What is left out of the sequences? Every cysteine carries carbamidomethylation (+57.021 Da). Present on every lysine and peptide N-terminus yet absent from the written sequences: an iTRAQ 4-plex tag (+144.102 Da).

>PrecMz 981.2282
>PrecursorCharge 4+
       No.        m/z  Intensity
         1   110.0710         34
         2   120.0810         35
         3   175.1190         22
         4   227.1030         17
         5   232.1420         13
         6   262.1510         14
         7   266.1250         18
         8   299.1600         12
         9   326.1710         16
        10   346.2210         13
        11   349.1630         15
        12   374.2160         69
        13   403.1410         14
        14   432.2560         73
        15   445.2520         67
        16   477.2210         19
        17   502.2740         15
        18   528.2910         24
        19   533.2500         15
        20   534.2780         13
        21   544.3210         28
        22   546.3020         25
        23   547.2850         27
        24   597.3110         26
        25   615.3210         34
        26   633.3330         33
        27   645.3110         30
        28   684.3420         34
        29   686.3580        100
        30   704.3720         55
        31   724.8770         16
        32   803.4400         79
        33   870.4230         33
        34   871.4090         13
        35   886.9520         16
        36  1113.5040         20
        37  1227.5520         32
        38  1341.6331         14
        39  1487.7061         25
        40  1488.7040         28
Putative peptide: SAAATSAVPAPNHQPEVFCNQIFINNEWHDAVSR
Match probability: 99%
Lower-ranked matches: none in contention
Elemental formula: C169[13C]3H257N50[15N]O53S; Calculated mass: 3920.8775 Da; Precursor error: +1.6 ppm; Explained intensity: 87%; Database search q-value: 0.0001; Protein match: Aldehyde dehydrogenase, mitochondrial (Aldh2, P47738); Residues: 20-53; Protein's organism: Mus musculus; Precursor neutral mass: 3920.884 Da
Assignments: 175.12 [y1], 262.15 [y2], 432.26 [y4], 547.29 [y5], 684.34 [y6], 870.42 [y7], 1113.50 [y9], 1227.55 [y10], 1487.71 [y12], 232.14 [b1], 374.22 [b3], 445.25 [b4], 546.30 [b5], 633.33 [b6], 704.37 [b7], 803.44 [b8], 886.95 [b17++], 528.29 [b5-H2O], 615.32 [b6-H2O], 686.36 [b7-H2O], 346.22 [a3], 227.10 [int(PE)], 266.13 [int(HQ)], 326.17 [int(PEV)], 349.16 [int(PNH)], 403.14 [int(CNQ)], 477.22 [int(PNHQ)], 645.31 [int(PAPNHQ)], 110.07 [imm H], 120.08 [imm F], 1488.70 [y12 M+1]

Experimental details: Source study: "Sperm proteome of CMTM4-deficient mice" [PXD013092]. Sample: Mus musculus. Recorded for this sample: material: sperm; itraq mix: Cmtm4 knockout and wild type. enzyme=trypsin. The experiment used Q Exactive as its mass spectrometer.